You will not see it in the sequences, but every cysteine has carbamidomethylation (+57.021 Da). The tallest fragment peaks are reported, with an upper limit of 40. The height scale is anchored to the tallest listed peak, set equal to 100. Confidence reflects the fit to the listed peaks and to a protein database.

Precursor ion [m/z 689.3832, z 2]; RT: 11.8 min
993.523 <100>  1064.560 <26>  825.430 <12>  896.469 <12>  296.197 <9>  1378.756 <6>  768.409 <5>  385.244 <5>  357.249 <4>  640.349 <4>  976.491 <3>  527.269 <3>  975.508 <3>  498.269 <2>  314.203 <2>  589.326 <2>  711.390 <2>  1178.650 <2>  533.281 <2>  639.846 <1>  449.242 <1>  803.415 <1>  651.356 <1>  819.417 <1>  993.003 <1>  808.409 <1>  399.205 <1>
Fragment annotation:
- y10, 993.523
- y11, 1064.560
- y8, 825.430
- y9, 896.469
- b3-H2O, 296.197
- y7, 768.409
- b4, 385.244
- a4, 357.249
- y5, 640.349
- y10-NH3, 976.491
- y4, 527.269
- y10-H2O, 975.508
- b3, 314.203
- y12++, 589.326
- y6, 711.390
- y13++, 639.846
- y8-NH3, 808.409
- y3, 399.205
Proposed sequence: VTLAPAGGALQHSR
Posterior probability: 0.99
Formula: C59H100N20O18
Cleavages seen: 11 of 13
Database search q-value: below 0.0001
From protein: Insulin receptor substrate 2 (Irs2, P81122)
Position in protein: 413-426
Residues the ladder does not order: H12-R14

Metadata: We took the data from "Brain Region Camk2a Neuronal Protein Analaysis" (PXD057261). The sample analysed here came from Mus musculus. Recorded for this sample: extract: BONCAT-labelled protein enrichment (DBCO beads). Digestion was done with trypsin. MS/MS acquired on timsTOF Pro.